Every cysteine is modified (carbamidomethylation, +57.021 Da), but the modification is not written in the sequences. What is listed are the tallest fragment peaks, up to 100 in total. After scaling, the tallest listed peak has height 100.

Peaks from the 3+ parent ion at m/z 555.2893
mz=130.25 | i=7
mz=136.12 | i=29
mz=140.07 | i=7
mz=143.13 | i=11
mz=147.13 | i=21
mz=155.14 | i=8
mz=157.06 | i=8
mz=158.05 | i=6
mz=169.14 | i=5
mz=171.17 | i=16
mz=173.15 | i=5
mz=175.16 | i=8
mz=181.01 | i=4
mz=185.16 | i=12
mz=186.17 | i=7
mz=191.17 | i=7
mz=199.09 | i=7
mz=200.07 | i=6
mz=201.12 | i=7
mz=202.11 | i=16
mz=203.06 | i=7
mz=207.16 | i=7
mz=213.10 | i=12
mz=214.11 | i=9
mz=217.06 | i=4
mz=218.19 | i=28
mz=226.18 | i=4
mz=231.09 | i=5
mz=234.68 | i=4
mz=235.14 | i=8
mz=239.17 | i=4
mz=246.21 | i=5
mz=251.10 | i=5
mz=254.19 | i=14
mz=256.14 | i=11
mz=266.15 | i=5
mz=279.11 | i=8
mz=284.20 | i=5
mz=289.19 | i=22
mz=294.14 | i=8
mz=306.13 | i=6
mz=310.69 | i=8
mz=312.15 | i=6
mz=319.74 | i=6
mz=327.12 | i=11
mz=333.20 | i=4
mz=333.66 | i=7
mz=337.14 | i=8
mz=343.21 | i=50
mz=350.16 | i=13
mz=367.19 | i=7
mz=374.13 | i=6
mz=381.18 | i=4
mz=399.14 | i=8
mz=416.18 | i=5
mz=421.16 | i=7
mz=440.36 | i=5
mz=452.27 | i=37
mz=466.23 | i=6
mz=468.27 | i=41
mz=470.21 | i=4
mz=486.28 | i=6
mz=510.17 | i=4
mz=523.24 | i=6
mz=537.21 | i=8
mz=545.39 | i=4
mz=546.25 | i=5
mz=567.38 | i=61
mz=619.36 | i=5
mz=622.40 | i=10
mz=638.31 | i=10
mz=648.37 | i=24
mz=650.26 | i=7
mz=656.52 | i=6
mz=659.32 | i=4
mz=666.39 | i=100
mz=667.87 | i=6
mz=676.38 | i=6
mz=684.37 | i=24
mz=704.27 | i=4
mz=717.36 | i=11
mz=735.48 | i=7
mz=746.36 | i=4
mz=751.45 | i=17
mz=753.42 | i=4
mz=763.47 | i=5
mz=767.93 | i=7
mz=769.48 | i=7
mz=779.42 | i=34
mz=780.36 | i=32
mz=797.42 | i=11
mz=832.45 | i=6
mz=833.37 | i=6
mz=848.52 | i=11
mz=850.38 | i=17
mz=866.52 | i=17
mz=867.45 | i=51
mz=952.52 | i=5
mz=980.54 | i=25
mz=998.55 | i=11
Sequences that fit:
1. ETVRPTISNVDYAAK, probability 99%
Calculated monoisotopic mass: 1662.8577 Da
Error: -7.0 ppm
Share of listed intensity explained: 51%
Backbone bonds with an ion: 12 of 14
Protein's organism: Prymnesium parvum
What each peak is:
| m/z | ion |
|---|---|
| 136.12 | imm. Y |
| 147.13 | y1 |
| 201.12 | y2-17 |
| 213.10 | b2-18 |
| 218.19 | y2 |
| 231.09 | b2 |
| 289.19 | y3 |
| 312.15 | b3-18 |
| 452.27 | y4 |
| 468.27 | b4-18 |
| 486.28 | b4 |
| 567.38 | y5 |
| 648.37 | y6-18 |
| 666.39 | y6 |
| 667.87 | y12^2 |
| 684.37 | b6 |
| 717.36 | y13^2 |
| 767.93 | y14^2 |
| 779.42 | b7-18 |
| 797.42 | b7 |
| 850.38 | y8-17 |
| 866.52 | b8-18 |
| 867.45 | y8 |
| 980.54 | y9 |
| 998.55 | b9 |

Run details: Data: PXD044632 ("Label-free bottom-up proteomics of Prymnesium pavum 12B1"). Taxonomy: Prymnesium parvum. Peptides were produced with trypsin as the protease. Note that the data were acquired on Orbitrap Fusion with HCD fragmentation. MS2 resolution: low (0.5 m/z tolerance).